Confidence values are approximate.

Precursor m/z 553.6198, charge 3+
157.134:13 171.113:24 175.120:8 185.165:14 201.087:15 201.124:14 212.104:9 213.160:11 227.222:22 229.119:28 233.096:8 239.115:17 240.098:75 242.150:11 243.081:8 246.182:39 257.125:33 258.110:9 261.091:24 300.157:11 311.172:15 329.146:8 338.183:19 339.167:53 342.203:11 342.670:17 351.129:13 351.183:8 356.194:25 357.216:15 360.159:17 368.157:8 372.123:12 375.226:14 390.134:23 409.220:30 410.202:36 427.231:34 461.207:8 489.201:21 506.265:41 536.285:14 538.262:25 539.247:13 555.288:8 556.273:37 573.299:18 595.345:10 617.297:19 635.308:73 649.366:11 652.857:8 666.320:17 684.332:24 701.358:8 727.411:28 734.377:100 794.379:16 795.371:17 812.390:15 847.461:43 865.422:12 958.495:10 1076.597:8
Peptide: QQVAEQQLVEMEVK
Posterior probability: 0.99
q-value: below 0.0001; Species: Danio rerio
Peaks accounted for: 246.182 -> y2; 375.226 -> y3; 506.265 -> y4; 635.308 -> y5; 734.377 -> y6; 847.461 -> y7; 257.125 -> b2; 356.194 -> b3; 427.231 -> b4; 556.273 -> b5; 684.332 -> b6; 812.390 -> b7; 357.216 -> y3-H2O; 617.297 -> y5-H2O; 958.495 -> y8-NH3; 239.115 -> b2-H2O; 240.098 -> b2-NH3; 338.183 -> b3-H2O; 339.167 -> b3-NH3; 409.220 -> b4-H2O; 410.202 -> b4-NH3; 538.262 -> b5-H2O; 539.247 -> b5-NH3; 666.320 -> b6-H2O; 794.379 -> b7-H2O; 795.371 -> b7-NH3; 171.113 -> VA internal; 185.165 -> LV-CO internal; 201.087 -> AE internal; 201.124 -> VE-CO internal; 213.160 -> LV internal; 229.119 -> VE internal; 233.096 -> EM-CO internal; 242.150 -> QL internal; 243.081 -> EM-H2O internal; 258.110 -> EQ internal; 261.091 -> EM internal; 300.157 -> VAE internal; 329.146 -> AEQ internal; 342.203 -> LVE internal; 360.159 -> VEM internal; 372.123 -> EME-H2O internal; 390.134 -> EME internal; 489.201 -> VEME internal

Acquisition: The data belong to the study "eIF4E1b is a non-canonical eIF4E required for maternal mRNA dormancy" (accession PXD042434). Sample species: Danio rerio. Enzyme used for proteolysis: trypsin. Fragmentation: HCD.